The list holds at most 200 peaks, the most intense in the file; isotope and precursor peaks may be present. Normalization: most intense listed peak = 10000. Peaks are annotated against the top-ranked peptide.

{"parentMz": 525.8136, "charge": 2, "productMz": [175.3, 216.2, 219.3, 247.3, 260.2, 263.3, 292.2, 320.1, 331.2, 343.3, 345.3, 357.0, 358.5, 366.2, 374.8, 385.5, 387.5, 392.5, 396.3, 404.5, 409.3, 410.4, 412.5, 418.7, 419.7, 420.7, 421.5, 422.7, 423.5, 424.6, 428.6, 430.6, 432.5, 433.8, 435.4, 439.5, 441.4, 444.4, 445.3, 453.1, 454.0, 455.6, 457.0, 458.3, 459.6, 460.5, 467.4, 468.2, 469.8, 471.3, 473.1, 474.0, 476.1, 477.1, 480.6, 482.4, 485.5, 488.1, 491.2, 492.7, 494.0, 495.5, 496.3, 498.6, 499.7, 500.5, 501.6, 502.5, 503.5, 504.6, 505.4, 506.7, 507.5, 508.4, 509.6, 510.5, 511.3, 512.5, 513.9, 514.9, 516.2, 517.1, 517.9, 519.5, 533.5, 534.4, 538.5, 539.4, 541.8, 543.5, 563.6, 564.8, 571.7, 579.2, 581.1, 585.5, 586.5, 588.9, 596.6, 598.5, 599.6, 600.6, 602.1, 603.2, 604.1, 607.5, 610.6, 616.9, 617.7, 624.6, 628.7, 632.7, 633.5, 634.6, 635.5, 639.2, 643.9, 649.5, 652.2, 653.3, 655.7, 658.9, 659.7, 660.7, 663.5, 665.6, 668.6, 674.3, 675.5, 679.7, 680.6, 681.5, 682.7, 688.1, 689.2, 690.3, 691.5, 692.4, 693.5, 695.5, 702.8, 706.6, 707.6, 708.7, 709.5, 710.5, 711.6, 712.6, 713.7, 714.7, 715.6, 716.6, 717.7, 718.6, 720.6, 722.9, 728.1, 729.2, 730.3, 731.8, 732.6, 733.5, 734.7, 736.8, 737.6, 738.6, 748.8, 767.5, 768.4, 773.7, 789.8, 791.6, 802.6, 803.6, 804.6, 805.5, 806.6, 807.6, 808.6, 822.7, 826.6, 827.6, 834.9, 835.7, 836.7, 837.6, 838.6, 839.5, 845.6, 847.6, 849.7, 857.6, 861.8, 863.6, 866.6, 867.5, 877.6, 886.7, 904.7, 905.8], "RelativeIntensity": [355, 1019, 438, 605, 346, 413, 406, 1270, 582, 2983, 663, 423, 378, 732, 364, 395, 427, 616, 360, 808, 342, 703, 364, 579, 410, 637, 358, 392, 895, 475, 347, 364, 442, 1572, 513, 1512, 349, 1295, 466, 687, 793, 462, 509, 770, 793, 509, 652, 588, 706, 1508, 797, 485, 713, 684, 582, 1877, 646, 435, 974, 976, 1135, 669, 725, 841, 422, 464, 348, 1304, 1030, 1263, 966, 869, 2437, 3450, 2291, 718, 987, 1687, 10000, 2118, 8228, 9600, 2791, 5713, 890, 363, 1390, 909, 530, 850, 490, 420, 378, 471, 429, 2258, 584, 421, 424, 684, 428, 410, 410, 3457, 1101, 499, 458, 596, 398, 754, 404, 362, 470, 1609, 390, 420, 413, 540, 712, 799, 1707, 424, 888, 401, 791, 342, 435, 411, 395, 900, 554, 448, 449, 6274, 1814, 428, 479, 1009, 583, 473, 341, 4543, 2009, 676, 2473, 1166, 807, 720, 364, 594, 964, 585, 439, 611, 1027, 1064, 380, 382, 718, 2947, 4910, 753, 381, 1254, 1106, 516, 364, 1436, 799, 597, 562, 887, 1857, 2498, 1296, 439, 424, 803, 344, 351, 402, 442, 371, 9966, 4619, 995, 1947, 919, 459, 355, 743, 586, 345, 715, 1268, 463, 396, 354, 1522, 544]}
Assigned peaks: 216.2 b2; 345.3 b3; 444.4 y4; 445.3 y4 isotope; 508.4 b4; 517.1 prec-H2O^2; 543.5 y5; 607.5 b5; 706.6 y6; 707.6 y6 isotope; 720.6 b6; 791.6 b7; 835.7 y7; 836.7 y7 isotope; 904.7 b8; 905.8 b8 isotope
Match: SKEYVLALK (secure)
Modified residues: none; Calculated mass: 1049.6121 Da; Intensity explained: 20%; Neutral mass: 1049.613 Da

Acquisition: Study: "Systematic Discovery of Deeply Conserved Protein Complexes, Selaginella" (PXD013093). The sample derives from Selaginella moellendorffii. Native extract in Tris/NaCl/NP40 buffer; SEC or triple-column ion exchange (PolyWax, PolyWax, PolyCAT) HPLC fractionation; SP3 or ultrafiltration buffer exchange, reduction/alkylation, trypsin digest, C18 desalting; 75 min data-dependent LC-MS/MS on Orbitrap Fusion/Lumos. The digest was prepared with trypsin. Instrument used: Orbitrap Fusion Lumos. The fragment scans are low resolution (about ±0.5 m/z).